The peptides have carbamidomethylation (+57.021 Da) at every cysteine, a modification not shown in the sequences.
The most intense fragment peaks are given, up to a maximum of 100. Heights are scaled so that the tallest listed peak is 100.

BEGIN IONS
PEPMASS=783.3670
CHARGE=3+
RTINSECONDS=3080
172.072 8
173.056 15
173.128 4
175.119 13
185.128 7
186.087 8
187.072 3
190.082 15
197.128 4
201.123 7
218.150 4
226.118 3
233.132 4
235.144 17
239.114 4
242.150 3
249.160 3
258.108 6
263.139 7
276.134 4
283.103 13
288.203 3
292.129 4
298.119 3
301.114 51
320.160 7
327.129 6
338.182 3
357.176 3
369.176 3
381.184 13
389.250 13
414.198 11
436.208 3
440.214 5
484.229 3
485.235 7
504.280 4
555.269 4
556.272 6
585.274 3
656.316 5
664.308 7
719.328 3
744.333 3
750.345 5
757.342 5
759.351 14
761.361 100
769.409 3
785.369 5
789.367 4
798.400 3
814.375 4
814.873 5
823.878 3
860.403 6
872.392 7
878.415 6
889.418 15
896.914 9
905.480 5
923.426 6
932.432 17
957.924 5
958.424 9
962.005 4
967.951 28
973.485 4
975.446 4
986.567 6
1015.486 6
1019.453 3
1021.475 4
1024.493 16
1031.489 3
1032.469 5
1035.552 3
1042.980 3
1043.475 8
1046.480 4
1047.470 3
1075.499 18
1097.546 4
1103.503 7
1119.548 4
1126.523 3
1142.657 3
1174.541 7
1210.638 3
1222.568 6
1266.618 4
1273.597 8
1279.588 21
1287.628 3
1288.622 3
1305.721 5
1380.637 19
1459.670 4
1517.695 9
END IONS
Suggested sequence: DGQLAAFQHTGFWQPCDTLR
ID confidence: 99%
Next best: none
Mods: only the fixed ones
Molecular formula: C104H150N30O31S
Monoisotopic mass: 2347.0804 Da
Mass error: -0.5 ppm
Matched intensity: 66%
Bonds covered: 17 of 19
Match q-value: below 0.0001
Measured neutral mass: 2347.079 Da
Order not shown by the fragments: D1-G2, F7-Q8
Ion assignments: 175.119 is y1, 288.203 is y2, 389.250 is y3, 504.280 is y4, 664.308 is y5, 761.361 is y6, 381.184 is y6^2+, 889.418 is y7, 1075.499 is y8, 1222.568 is y9, 1279.588 is y10, 1380.637 is y11, 1517.695 is y12, 759.351 is y12^2+, 896.914 is y14^2+, 932.432 is y15^2+, 967.951 is y16^2+, 1024.493 is y17^2+, 173.056 is b2, 301.114 is b3, 414.198 is b4, 485.235 is b5, 556.272 is b6, 1126.523 is b11, 1273.597 is b12, 1459.670 is b13, 744.333 is y6-17, 872.392 is y7-17, 436.208 is y7-18^2+, 750.345 is y12-18^2+, 814.873 is y13-17^2+, 923.426 is y15-18^2+, 1015.486 is y17-18^2+, 283.103 is b3-18, 814.375 is b8-17, 785.369 is b14-18^2+, 1174.541 is parent^2+, 185.128 is internal LA, 186.087 is internal GQ, 226.118 is internal QP, 239.114 is internal HT, 242.150 is internal QL, 276.134 is internal FQ, 484.229 is internal AFQH

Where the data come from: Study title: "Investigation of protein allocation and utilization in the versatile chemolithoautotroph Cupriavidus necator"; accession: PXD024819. The biological material was derived from Cupriavidus necator H16. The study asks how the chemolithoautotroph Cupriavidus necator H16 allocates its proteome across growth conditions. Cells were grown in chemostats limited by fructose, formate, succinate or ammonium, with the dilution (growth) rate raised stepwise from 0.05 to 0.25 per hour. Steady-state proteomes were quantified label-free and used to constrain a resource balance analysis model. Experimental condition: strain: H16 (DSM 428); genome: GCA_000009285.2; material: whole cells; setting: chemostat steady state; medium: minimal medium, ammonium limitation (fructose carbon source); dilution rate: 0.20 per hour. Peptides were generated by digestion with trypsin. Acquisition details: instrument Q Exactive HF, fragmentation HCD.